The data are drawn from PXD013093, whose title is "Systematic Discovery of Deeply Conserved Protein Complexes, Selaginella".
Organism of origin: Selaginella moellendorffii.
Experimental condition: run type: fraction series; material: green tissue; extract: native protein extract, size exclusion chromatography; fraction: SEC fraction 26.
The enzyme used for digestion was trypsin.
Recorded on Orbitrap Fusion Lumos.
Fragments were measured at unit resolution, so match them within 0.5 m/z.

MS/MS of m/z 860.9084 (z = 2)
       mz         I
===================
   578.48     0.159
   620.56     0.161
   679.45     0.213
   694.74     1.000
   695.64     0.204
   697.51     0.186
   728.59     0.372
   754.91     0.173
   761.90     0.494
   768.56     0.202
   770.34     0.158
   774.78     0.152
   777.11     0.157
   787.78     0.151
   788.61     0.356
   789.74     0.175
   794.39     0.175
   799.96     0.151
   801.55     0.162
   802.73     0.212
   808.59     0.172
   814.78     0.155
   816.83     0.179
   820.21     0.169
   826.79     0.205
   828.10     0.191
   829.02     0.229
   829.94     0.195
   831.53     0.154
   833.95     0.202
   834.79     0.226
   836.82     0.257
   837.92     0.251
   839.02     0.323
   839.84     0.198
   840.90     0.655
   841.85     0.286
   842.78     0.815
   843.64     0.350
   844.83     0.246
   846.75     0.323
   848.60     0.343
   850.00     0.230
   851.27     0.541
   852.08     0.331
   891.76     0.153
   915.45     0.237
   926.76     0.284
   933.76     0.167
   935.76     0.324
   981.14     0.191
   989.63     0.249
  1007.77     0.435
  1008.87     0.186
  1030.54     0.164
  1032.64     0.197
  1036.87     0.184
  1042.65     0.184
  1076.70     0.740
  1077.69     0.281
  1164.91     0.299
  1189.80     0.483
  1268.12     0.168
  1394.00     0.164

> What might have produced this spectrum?
VVEGFLSM(+15.99)YTASDASK - 0.99

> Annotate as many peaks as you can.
{"y6+": 578.48, "y7+": 679.45, "y8+": 842.78, "y9+": 989.63, "y10+": 1076.70, "y11+": 1189.80, "y13+": 1394.00, "y13++": 697.51, "y14++": 761.90, "b9+": 1042.65, "y8+ isotope": 843.64, "y10+ isotope": 1077.69}

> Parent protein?
Fungal lipase-type domain-containing protein (SELMODRAFT_45085, D8TCQ4), residues 157 to 172 (shared; other genes: 1).

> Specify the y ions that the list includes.
y6, y7, y8, y9, y10, y11, y13 and y14.

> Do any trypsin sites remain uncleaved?
The peptide contains none.